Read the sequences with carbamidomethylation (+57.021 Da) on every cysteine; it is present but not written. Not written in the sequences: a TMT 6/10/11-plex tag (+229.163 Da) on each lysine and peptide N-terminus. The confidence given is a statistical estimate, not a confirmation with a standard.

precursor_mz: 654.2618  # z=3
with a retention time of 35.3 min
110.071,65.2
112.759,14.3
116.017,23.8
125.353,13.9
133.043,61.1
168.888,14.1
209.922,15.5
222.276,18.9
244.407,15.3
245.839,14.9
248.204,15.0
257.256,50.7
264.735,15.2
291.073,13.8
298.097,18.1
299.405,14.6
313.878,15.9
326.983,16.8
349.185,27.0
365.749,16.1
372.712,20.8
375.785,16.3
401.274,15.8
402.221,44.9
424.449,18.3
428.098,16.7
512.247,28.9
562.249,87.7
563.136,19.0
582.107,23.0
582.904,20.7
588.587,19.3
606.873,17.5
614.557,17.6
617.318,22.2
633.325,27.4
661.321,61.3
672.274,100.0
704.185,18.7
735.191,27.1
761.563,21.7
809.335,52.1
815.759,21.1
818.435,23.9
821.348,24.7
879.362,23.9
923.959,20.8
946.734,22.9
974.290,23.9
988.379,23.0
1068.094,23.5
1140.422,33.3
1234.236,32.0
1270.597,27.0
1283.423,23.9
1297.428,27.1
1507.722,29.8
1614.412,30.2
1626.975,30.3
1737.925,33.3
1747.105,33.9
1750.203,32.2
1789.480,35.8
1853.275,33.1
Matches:
1. GDCVCGNCHCYSSR (0.99)
Modified residues: only the fixed ones
Molecular formula: C72[13C]4H118N25[15N]O27S4
Precursor mass error: -0.6 ppm
Share of listed intensity explained: 36%
Bond coverage: 8 of 13
Species: Mytilus galloprovincialis
Assignments: 110.07 is immonium H, 133.04 is immonium C(cam), 349.19 is y3, 402.22 is b2, 512.25 is y4, 562.25 is b3, 633.33 is a4, 661.32 is b4, 672.27 is y5, 809.34 is y6, 821.35 is b5, 1140.42 is y9, 1283.42 is y10-NH3

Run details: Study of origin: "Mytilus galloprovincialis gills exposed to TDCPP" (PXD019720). Source organism: Mytilus galloprovincialis. Sample conditions: run type: fraction series; material: gills; mixed conditions: control, solvent control (acetone) and TDCPP 10 µg/L at 7 and 28 days; extract: high pH reversed-phase peptide fraction; fraction: fraction 7. Protease: trypsin. Recorded on LTQ Orbitrap Elite.